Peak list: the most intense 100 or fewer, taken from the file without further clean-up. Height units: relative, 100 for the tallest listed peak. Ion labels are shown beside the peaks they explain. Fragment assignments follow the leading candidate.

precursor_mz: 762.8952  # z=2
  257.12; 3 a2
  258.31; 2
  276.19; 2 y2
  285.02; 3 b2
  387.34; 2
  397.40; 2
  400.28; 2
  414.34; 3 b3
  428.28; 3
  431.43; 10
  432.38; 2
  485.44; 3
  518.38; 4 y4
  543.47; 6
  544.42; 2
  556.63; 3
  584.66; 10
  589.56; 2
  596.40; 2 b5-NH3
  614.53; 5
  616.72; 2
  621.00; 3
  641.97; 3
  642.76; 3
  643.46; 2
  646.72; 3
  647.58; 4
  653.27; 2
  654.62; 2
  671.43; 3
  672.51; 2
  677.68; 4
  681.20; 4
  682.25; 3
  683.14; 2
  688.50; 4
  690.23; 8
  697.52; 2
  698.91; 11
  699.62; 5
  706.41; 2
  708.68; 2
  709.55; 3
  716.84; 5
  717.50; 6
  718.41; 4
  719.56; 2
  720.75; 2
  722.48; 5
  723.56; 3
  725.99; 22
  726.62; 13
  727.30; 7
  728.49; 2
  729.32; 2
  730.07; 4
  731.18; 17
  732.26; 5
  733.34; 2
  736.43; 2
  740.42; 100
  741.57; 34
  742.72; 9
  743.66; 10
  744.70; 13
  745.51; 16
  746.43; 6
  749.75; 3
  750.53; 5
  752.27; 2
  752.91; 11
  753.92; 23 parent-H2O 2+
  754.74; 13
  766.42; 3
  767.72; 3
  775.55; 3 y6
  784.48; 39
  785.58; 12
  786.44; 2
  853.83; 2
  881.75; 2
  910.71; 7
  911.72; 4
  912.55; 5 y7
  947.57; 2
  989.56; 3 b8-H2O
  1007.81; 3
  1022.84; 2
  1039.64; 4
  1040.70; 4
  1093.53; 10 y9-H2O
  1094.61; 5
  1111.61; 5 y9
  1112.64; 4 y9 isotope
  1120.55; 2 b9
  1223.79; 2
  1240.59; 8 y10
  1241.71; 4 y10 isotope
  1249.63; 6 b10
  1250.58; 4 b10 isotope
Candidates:
1. (+57.02)-NLEAQHKELEEK (fairly high)
Molecular formula: C64H105N19O24; Calculated monoisotopic mass: 1523.7580 Da; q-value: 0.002; Source protein: Septin-7 (Septin7, O55131); Measured neutral mass: 1523.776 Da; Stretches of unproven order: N1-L2, A4-Q5, K7-E8, E11-K12

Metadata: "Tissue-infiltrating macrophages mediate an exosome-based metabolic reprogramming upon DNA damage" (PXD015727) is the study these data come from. Derived from Mus musculus. Sample conditions: run type: fraction series; material: bone marrow-derived macrophage conditioned medium; medium: serum-free medium; time: 24 hours culture; extract: SDS-PAGE gel slices, in-gel trypsin digest. The peptides result from digestion with trypsin. Instrument of acquisition: LTQ Orbitrap. MS2 resolution: low (0.5 m/z tolerance).